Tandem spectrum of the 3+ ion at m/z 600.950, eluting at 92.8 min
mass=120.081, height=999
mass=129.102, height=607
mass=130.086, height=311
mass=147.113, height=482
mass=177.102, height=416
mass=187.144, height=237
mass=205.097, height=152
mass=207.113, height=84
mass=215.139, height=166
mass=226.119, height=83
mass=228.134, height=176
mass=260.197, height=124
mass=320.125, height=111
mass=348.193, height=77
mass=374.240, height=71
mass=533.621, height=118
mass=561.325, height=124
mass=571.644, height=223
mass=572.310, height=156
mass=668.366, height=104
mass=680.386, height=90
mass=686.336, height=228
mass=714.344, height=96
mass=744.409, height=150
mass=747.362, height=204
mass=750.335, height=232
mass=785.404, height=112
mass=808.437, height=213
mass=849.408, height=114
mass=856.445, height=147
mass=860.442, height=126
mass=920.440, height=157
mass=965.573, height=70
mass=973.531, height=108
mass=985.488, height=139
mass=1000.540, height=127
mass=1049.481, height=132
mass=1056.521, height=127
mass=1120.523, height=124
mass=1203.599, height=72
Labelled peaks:
750.335	y6
849.408	y7 +V
920.440	y8 +A
1049.481	y9 +E
1120.523	y10 +A
215.139	b2 +IT
686.336	y6-CH4SO
785.404	y7-CH4SO
856.445	y8-CH4SO
985.488	y9-CH4SO
1056.521	y10-CH4SO
187.144	a2
320.125	int DGF
120.081	F immonium
Match: ITDGFFAEAVSGM[Oxidation]HFR
Reliability: 90%
Matched intensity: 40%; Bond coverage: 6 of 15; Stretches of unproven order: I1-T2, D3-F6, S11-R16

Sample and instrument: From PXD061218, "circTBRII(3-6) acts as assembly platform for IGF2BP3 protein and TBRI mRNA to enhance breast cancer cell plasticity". Species: Homo sapiens. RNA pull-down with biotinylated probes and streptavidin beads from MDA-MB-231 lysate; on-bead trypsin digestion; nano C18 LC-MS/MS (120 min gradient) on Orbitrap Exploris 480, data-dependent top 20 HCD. Sample details: strain: MDA-MB-231; material: cell lysate; extract: RNA pull-down with biotinylated antisense probe, on-bead tryptic digest. The digest was prepared with trypsin. Acquisition: HCD on Orbitrap Exploris 480.